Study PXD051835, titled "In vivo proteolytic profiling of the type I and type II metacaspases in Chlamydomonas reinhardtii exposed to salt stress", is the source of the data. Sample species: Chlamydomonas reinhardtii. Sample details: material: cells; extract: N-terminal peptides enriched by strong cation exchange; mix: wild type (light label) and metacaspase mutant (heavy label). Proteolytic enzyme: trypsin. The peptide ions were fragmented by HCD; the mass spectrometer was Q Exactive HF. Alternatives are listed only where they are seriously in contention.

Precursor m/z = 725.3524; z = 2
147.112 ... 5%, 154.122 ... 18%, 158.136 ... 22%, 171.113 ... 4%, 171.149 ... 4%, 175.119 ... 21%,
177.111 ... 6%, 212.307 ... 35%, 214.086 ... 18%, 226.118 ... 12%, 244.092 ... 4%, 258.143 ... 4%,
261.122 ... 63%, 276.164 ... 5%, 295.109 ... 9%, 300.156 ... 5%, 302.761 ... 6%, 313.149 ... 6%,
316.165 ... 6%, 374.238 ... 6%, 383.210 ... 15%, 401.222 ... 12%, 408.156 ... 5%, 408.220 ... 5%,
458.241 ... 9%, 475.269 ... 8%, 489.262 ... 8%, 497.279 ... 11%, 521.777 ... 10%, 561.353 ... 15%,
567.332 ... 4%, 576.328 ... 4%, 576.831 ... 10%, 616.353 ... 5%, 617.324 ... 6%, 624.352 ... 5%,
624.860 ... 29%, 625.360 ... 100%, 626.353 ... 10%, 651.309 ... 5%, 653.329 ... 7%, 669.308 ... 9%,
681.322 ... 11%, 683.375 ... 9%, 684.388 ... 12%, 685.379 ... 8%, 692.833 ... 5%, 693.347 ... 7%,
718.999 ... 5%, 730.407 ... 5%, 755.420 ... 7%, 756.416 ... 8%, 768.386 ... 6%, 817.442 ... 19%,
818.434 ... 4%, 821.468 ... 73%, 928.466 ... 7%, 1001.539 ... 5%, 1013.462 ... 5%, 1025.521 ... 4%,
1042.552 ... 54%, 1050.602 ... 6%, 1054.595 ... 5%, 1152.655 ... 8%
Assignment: [+42.0106]-AFM[+15.9949]PQSIQDVQK
Match confidence: 0.99
Calculated monoisotopic mass: 1448.6970 Da
Precursor mass error: -4.6 ppm
Share of listed intensity explained: 25%
Bonds covered: 8 of 11
Peak identities: b2 261.122, y9 1042.552, y7 817.442, y9^2 521.777, y4 489.262, y8-17 928.466, internal PQS 313.149, y5 617.324, y3 374.238, b3 408.156, y1 147.112, y6 730.407, y2-17 258.143, y9-17 1025.521